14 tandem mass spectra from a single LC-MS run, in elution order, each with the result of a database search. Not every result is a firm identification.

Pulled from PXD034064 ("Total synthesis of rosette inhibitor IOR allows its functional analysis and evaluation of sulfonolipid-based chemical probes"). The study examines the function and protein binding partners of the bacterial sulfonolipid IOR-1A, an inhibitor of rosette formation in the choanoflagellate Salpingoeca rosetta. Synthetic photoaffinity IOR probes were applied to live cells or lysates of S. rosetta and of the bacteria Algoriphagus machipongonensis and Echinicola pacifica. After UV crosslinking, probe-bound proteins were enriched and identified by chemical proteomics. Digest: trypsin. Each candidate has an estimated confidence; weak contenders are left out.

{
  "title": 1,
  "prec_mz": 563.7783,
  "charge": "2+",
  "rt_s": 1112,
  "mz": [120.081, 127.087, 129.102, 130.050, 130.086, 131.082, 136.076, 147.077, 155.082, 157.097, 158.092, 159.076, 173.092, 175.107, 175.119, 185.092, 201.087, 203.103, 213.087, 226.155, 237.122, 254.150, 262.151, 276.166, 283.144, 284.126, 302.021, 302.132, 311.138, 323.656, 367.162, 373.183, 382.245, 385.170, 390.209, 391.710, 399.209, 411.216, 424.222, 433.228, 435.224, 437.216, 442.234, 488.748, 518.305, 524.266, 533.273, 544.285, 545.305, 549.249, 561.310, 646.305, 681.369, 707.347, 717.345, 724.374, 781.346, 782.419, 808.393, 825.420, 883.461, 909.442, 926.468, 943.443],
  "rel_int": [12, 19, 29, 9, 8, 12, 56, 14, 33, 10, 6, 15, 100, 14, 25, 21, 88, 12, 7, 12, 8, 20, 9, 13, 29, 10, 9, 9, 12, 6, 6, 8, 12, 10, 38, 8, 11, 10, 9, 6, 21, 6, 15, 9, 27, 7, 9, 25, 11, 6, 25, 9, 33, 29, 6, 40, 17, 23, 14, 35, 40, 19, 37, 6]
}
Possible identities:
#1 AETTYK[+43.0058]NTR (90%)
Matched intensity: 52% | From protein: Ligand-gated channel (GCM10007049_12060, A0A918PTV3) | Species: Echinicola pacifica | Measured neutral mass: 1125.542 Da
Peak assignments: 136.076 imm(Y), 158.092 y1-NH3, 173.092 a2, 175.107 int. TT-CO, 175.119 y1, 185.092 int. TT-H2O, 201.087 b2, 203.103 int. TT, 276.166 y2, 284.126 b3-H2O, 302.132 b3, 373.183 y3-NH3, 385.170 b4-H2O, 390.209 y3, 544.285 y4-NH3, 561.310 y4, 707.347 y5-NH3, 724.374 y5, 808.393 y6-NH3, 825.420 y6, 909.442 y7-NH3, 926.468 y7

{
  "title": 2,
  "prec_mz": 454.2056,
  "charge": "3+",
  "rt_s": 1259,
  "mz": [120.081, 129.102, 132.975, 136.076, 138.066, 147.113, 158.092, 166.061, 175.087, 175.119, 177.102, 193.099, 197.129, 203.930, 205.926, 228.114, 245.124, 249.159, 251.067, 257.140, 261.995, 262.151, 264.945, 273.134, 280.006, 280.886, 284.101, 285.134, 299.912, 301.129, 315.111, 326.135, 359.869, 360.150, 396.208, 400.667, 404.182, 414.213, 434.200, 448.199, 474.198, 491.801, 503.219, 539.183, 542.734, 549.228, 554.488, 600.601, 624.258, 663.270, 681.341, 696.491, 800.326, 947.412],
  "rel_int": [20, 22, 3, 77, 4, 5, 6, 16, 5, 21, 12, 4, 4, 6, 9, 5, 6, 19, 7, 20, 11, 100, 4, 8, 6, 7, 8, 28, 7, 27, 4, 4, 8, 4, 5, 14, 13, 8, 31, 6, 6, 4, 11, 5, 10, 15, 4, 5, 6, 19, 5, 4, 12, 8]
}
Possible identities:
#1 IYHFHNN[+0.9840]GDSR (99%)
Matched intensity: 68% | From protein: Polyphosphate kinase (ppk, A0A918UJK3) | Species: Echinicola pacifica | Measured neutral mass: 1359.595 Da
Peak assignments: 120.081 imm(F), 136.076 imm(Y), 158.092 y1-NH3, 175.119 y1, 245.124 y2-NH3, 249.159 a2, 257.140 int. HF-CO, 262.151 y2, 273.134 int. YH-CO, 285.134 int. HF, 301.129 int. YH, 360.150 y3-NH3, 396.208 b3-H2O, 400.667 y7++, 414.213 b3, 434.200 y4, 448.199 precursor-H2O+++, 474.198 y8++, 542.734 y9++, 549.228 y5, 624.258 y10++, 663.270 y6, 800.326 y7

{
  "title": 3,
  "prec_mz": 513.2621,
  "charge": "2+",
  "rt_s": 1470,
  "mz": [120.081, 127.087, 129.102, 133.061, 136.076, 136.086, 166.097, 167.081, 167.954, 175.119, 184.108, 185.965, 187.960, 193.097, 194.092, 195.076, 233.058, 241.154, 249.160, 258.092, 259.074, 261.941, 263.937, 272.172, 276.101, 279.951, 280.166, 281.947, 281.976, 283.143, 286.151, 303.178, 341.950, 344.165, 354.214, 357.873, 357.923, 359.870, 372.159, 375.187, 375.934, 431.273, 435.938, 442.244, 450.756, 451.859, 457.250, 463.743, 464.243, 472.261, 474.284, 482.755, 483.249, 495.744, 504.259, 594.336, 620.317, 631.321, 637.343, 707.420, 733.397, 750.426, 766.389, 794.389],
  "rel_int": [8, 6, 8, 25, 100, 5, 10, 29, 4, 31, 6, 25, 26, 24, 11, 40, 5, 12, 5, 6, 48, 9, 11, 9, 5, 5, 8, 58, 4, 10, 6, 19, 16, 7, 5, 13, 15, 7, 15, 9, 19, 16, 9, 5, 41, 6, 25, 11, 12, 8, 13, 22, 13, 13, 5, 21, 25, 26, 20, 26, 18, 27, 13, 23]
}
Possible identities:
#1 QM[+15.9949]LYK[+43.0058]QR (90%)
Matched intensity: 34% | From protein: Propionyl-CoA carboxylase alpha chain, mitochondrial (PTSG_01139, F2U0X4) | Species: Salpingoeca rosetta | Measured neutral mass: 1024.510 Da
Peak assignments: 136.076 imm(Y), 175.119 y1, 258.092 b2-H2O, 259.074 b2-NH3, 276.101 b2, 286.151 y2-NH3, 303.178 y2, 372.159 b3-NH3, 457.250 y3-NH3, 474.284 y3, 504.259 precursor-H2O++, 620.317 y4-NH3, 637.343 y4, 733.397 y5-NH3, 750.426 y5

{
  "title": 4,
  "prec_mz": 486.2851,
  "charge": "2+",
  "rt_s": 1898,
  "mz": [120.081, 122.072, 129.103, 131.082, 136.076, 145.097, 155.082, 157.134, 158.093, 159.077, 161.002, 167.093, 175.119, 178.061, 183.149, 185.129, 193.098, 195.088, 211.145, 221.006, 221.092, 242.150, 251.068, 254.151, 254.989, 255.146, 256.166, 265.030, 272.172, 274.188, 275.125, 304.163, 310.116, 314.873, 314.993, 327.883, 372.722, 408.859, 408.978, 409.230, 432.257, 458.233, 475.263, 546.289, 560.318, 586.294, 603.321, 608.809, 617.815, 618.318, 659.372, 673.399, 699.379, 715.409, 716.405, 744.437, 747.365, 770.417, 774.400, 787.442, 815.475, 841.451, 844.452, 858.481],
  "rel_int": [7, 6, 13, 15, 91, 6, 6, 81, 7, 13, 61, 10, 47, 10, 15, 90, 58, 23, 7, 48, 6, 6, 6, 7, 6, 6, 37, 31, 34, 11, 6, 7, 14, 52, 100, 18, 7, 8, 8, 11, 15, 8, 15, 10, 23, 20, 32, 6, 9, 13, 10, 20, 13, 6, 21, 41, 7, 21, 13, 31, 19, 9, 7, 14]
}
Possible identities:
#1 LAALQK[+43.0058]ER (90%)
Matched intensity: 33% | From protein: 40S ribosomal protein S6 (PTSG_10399, F2UR70) | Species: Salpingoeca rosetta | Measured neutral mass: 970.556 Da
Peak assignments: 157.134 a2, 158.093 y1-NH3, 175.119 y1, 185.129 b2, 256.166 b3, 304.163 y2, 458.233 y3-NH3, 475.263 y3, 586.294 y4-NH3, 603.321 y4, 699.379 y5-NH3, 716.405 y5, 770.417 y6-NH3, 787.442 y6, 841.451 y7-NH3, 858.481 y7

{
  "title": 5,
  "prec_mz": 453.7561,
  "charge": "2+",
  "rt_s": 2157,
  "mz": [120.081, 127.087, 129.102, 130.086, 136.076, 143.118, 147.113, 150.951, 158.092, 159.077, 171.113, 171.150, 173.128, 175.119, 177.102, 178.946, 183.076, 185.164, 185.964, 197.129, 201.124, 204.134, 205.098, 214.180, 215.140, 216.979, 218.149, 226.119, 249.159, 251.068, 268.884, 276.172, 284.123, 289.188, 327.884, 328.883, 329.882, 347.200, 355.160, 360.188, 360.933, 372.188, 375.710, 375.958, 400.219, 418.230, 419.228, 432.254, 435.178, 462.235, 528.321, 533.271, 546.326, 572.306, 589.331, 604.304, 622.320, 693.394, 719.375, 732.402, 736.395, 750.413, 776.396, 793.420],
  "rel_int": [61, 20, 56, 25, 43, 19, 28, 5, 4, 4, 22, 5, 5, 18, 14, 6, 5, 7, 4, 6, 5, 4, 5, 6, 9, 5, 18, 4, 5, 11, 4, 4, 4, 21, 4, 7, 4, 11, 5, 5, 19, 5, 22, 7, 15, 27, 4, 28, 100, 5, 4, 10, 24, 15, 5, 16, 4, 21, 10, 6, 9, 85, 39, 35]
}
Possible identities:
#1 [+43.0058]-IGFKEAAK (40%)
#2 IGFK[+43.0058]EAAK (30%)
#3 LGFK[+43.0058]EAAK (15%)
Measured neutral mass: 905.498 Da
Peak assignments under the best match: 120.081 imm(F), 129.102 a1, 130.086 y1-NH3, 147.113 y1, 177.102 int. GF-CO, 201.124 y2-NH3, 205.098 int. GF, 218.149 y2, 276.172 int. FK, 289.188 y3, 347.200 y6++, 372.188 b7-NH3++, 375.710 y7++, 400.219 y4-H2O, 418.230 y4, 462.235 int. GFKE, 528.321 y5-H2O, 546.326 y5, 693.394 y6, 732.402 y7-H2O, 750.413 y7

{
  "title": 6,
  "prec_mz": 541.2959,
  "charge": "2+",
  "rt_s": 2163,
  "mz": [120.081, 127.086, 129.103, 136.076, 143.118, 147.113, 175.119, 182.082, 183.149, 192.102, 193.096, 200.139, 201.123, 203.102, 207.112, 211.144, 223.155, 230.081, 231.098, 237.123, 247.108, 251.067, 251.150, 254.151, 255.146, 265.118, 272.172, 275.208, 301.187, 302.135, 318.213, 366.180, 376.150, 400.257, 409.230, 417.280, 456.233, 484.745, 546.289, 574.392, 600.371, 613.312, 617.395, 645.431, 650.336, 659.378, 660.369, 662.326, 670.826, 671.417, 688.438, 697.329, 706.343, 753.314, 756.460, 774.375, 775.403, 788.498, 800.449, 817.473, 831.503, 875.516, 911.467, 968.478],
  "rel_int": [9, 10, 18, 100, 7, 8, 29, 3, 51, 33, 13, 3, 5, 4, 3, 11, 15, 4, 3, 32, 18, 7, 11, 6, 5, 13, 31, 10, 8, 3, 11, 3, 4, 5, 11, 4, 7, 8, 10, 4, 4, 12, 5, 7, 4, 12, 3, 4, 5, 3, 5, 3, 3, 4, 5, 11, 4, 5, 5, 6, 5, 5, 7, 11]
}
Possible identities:
#1 YTEASLVK[+43.0058]K (90%)
Matched intensity: 37% | Measured neutral mass: 1080.577 Da
Peak assignments: 129.103 y1-H2O, 136.076 imm(Y), 147.113 y1, 237.123 a2, 247.108 b2-H2O, 265.118 b2, 301.187 y2-NH3, 302.135 int. TEA, 318.213 y2, 376.150 b3-H2O, 400.257 y3-NH3, 417.280 y3, 600.371 y5-NH3, 617.395 y5, 688.438 y6, 800.449 y7-NH3, 817.473 y7

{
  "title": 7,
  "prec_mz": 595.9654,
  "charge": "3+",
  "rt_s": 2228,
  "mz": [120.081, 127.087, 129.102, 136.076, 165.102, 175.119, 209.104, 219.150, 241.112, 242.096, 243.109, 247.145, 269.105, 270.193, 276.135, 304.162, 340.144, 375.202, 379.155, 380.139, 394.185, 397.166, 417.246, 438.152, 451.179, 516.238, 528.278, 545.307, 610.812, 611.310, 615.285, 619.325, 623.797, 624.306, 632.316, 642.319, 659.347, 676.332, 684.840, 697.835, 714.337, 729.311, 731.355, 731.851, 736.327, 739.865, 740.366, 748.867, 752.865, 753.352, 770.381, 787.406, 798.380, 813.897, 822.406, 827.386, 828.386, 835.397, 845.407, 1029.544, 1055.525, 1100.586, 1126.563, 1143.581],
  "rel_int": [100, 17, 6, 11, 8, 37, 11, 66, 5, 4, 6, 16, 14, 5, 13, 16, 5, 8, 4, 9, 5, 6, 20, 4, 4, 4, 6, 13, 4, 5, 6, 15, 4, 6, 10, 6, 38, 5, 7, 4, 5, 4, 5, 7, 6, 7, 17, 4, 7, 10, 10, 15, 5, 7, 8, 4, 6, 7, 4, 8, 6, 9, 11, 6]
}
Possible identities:
#1 VFQMHANK[+43.0058]QNQIER (75%)
#2 [+43.0058]-VFQMHANKQNQIER (15%)
From protein: Elongation factor G (fusA, A0A918Q9Z0) | Species: Echinicola pacifica | Measured neutral mass: 1784.874 Da
Peak assignments under the best match: 120.081 imm(F), 175.119 y1, 209.104 int. HA, 219.150 a2, 241.112 int. MH-CO, 243.109 int. QN, 247.145 b2, 269.105 int. MH, 276.135 int. FQ, 304.162 y2, 340.144 int. MHA, 375.202 b3, 397.166 int. QMH, 417.246 y3, 528.278 y4-NH3, 545.307 y4, 632.316 y10-NH3++, 642.319 y5-NH3, 659.347 y5, 697.835 y11-NH3++, 714.337 b6, 770.381 y12++, 787.406 y6, 828.386 b7, 835.397 y13-NH3++, 1055.525 y8-NH3, 1126.563 y9-NH3, 1143.581 y9

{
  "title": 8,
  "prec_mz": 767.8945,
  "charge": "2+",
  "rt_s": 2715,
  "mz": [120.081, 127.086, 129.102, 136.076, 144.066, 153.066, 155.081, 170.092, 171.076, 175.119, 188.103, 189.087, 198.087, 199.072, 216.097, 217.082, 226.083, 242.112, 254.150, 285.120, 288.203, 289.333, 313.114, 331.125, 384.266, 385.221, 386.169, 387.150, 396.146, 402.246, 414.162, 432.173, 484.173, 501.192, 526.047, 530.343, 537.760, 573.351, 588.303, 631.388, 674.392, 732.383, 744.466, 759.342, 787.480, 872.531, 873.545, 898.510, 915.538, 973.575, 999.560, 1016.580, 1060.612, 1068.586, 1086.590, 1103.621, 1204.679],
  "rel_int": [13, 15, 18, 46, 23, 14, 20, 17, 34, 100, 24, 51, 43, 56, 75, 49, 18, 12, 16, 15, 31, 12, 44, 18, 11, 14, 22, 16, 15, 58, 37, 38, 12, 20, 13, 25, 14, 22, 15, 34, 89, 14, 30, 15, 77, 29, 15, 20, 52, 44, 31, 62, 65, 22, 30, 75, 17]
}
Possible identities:
#1 DTNTSTQLTK[+43.0058]NIR (90%)
Matched intensity: 61% | From protein: Inosine-5'-monophosphate dehydrogenase (guaB, A0A918PQE3) | Species: Echinicola pacifica | Measured neutral mass: 1533.774 Da
Peak assignments: 175.119 y1, 188.103 int. TN-CO, 189.087 a2, 198.087 int. TN-H2O, 199.072 b2-H2O, 216.097 int. TN, 217.082 b2, 288.203 y2, 313.114 b3-H2O, 331.125 b3, 385.221 y3-NH3, 402.246 y3, 414.162 b4-H2O, 432.173 b4, 501.192 b5-H2O, 573.351 y4, 674.392 y5, 787.480 y6, 898.510 y7-NH3, 915.538 y7, 999.560 y8-NH3, 1016.580 y8, 1086.590 y9-NH3, 1103.621 y9

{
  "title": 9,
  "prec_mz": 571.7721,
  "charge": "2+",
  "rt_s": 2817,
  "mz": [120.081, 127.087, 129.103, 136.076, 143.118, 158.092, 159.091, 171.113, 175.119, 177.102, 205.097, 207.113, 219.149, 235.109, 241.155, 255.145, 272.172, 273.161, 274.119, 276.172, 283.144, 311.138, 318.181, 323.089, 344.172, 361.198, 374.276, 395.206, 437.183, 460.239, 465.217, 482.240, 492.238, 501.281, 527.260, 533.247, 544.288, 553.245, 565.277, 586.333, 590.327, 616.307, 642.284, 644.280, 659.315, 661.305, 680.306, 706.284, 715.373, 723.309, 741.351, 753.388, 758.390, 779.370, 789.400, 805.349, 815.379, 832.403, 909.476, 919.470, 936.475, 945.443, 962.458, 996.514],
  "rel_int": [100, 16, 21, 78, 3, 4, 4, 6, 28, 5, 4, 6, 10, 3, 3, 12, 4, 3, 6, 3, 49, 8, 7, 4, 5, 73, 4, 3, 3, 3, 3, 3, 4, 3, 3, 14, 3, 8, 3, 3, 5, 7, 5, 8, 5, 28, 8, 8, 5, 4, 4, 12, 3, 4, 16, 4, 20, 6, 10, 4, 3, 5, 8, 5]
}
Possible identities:
#1 YFK[+43.0058]QGDWR (85%)
Matched intensity: 61% | From protein: 3-methyl-2-oxobutanoate dehydrogenase (2-methylpropanoyl-transferring) (GCM10007049_32860, A0A918QAA8) | Species: Echinicola pacifica | Measured neutral mass: 1141.530 Da
Peak assignments: 120.081 imm(F), 136.076 imm(Y), 158.092 y1-NH3, 159.091 imm(W), 175.119 y1, 283.144 a2, 311.138 b2, 344.172 y2-NH3, 361.198 y2, 465.217 b3-NH3, 482.240 b3, 533.247 y4, 644.280 y5-NH3, 661.305 y5, 815.379 y6-NH3, 832.403 y6

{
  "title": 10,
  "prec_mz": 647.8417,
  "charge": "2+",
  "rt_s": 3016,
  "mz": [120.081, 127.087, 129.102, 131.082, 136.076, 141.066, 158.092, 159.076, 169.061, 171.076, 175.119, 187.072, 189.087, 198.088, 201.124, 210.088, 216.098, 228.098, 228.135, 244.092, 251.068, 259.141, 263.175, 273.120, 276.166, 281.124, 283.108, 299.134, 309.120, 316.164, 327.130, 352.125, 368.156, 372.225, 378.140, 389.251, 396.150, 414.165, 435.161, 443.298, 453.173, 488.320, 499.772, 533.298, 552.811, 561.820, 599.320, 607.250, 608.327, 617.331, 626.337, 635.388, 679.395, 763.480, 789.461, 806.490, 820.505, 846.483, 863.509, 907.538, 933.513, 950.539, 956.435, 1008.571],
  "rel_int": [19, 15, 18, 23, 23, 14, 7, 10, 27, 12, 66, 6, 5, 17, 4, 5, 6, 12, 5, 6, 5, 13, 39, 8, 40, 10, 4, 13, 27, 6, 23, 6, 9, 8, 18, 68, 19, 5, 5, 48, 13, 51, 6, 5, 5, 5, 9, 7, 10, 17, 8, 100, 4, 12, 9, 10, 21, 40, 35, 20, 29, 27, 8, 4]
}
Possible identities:
#1 EGGTSGK[+43.0058]FVLTR (90%)
Matched intensity: 56% | From protein: Concanavalin A-like lectin/glucanases superfamily protein (GCM10007049_21980, A0A918Q0M4) | Species: Echinicola pacifica | Measured neutral mass: 1293.669 Da
Peak assignments: 120.081 imm(F), 158.092 y1-NH3, 159.076 a2, 169.061 b2-H2O, 171.076 int. TS-H2O, 175.119 y1, 187.072 b2, 189.087 int. TS, 216.098 a3, 244.092 b3, 259.141 y2-NH3, 276.166 y2, 316.164 int. SGK[+43.0058], 327.130 b4-H2O, 372.225 y3-NH3, 389.251 y3, 414.165 b5-H2O, 488.320 y4, 635.388 y5, 789.461 y6-NH3, 806.490 y6, 846.483 y7-NH3, 863.509 y7, 933.513 y8-NH3, 950.539 y8

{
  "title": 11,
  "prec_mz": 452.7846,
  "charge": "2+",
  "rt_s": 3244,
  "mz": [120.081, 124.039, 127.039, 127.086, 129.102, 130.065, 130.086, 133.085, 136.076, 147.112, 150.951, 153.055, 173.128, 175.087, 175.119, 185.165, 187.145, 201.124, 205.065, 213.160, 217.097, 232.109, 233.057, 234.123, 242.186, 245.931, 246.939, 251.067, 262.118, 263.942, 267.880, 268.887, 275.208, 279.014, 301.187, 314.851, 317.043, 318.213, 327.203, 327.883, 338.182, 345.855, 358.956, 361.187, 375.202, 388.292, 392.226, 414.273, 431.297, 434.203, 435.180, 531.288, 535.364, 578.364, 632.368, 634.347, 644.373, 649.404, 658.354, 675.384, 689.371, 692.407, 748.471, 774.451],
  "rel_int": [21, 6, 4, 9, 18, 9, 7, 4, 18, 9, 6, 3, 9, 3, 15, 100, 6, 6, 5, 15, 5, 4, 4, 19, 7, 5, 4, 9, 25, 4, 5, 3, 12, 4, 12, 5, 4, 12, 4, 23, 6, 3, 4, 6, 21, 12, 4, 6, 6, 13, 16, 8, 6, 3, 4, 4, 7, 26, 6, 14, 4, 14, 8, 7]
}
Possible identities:
#1 LVNFLK[+43.0058]K (90%)
Matched intensity: 42% | Measured neutral mass: 903.555 Da
Peak assignments: 120.081 imm(F), 129.102 y1-H2O, 130.086 y1-NH3, 147.112 y1, 185.165 a2, 213.160 b2, 301.187 y2-NH3, 318.213 y2, 327.203 b3, 361.187 int. VNF, 375.202 int. NFL, 414.273 y3-NH3, 431.297 y3, 578.364 y4, 675.384 y5-NH3, 692.407 y5, 774.451 y6-NH3

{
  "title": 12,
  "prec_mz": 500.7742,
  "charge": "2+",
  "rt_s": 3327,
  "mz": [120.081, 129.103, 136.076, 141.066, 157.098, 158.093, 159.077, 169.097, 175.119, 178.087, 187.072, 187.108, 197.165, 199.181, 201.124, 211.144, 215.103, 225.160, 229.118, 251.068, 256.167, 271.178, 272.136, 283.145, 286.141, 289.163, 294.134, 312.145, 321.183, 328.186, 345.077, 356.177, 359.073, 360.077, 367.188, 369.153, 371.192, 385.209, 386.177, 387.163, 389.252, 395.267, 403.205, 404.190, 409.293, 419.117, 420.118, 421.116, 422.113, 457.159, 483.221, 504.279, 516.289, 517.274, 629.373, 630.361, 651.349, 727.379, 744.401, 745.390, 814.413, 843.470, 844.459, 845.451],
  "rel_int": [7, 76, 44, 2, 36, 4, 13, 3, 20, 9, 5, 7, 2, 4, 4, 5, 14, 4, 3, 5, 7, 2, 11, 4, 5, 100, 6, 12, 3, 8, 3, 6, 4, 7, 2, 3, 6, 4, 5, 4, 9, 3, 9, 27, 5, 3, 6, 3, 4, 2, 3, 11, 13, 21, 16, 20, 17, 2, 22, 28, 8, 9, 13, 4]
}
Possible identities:
#1 GVVDLIN[+0.9840]NR (99%)
Matched intensity: 57% | Measured neutral mass: 999.534 Da
Peak assignments: 129.103 a2, 157.098 b2, 158.093 y1-NH3, 175.119 y1, 187.108 int. VD-CO, 201.124 int. DL-CO, 215.103 int. VD, 229.118 int. DL, 256.167 b3, 272.136 y2-NH3, 289.163 y2, 328.186 int. VDL, 371.192 b4, 386.177 y3-H2O, 387.163 y3-NH3, 404.190 y3, 517.274 y4, 630.361 y5, 727.379 y6-H2O, 745.390 y6, 844.459 y7

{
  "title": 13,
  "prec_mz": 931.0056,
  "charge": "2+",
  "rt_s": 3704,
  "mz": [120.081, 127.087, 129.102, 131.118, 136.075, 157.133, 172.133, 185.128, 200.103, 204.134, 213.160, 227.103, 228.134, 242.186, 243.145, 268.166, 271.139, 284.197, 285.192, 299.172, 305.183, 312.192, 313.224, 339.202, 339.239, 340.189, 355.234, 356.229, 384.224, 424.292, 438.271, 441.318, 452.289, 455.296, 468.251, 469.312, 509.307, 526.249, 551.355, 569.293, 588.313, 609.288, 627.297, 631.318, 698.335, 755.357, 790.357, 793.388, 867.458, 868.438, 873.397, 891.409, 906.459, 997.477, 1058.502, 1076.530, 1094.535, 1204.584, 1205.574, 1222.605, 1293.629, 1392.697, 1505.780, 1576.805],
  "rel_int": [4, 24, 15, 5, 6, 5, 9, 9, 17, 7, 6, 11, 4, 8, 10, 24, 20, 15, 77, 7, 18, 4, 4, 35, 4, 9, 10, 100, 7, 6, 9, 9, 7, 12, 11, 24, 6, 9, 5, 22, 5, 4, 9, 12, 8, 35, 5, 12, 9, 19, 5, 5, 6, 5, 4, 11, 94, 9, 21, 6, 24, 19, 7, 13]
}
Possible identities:
#1 IK[+43.0058]AIVAQPEIGETYTGK (90%)
Matched intensity: 79% | Measured neutral mass: 1859.997 Da
Peak assignments: 129.102 y1-H2O, 136.075 imm(Y), 157.133 int. AI-CO, 185.128 int. AI, 200.103 int. AQ, 204.134 y2, 213.160 int. IV, 227.103 int. PE, 243.145 int. K[+43.0058]A, 268.166 b2-NH3, 284.197 int. AIV, 285.192 b2, 299.172 int. VAQ, 305.183 y3, 339.202 b3-NH3, 340.189 int. PEI, 355.234 int. AIVA, 356.229 b3, 441.318 a4, 452.289 b4-NH3, 455.296 int. K[+43.0058]AIV, 469.312 b4, 526.249 int. PEIGE, 551.355 b5-NH3, 569.293 y5, 627.297 int. PEIGET, 698.335 y6, 755.357 y7, 868.438 y8, 997.477 y9, 1076.530 y10-H2O, 1094.535 y10, 1204.584 y11-H2O, 1205.574 y11-NH3, 1222.605 y11, 1293.629 y12, 1392.697 y13, 1505.780 y14, 1576.805 y15

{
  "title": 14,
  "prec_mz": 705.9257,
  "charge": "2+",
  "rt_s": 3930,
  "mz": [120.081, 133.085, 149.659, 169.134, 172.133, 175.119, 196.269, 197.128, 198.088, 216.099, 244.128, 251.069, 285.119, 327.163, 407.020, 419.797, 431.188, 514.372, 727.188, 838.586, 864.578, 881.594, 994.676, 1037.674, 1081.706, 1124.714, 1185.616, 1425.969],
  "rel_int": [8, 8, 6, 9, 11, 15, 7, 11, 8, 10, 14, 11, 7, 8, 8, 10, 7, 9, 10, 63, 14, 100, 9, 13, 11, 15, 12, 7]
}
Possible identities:
#1 ASQSGVPVK[+43.0058]LIIR (75%)
Measured neutral mass: 1409.837 Da
Peak assignments: 169.134 int. VP-CO, 175.119 y1, 197.128 int. VP, 198.088 int. SQ-H2O, 216.099 int. SQ, 244.128 int. SGV, 431.188 b5, 514.372 y4, 881.594 y7, 1037.674 y9, 1124.714 y10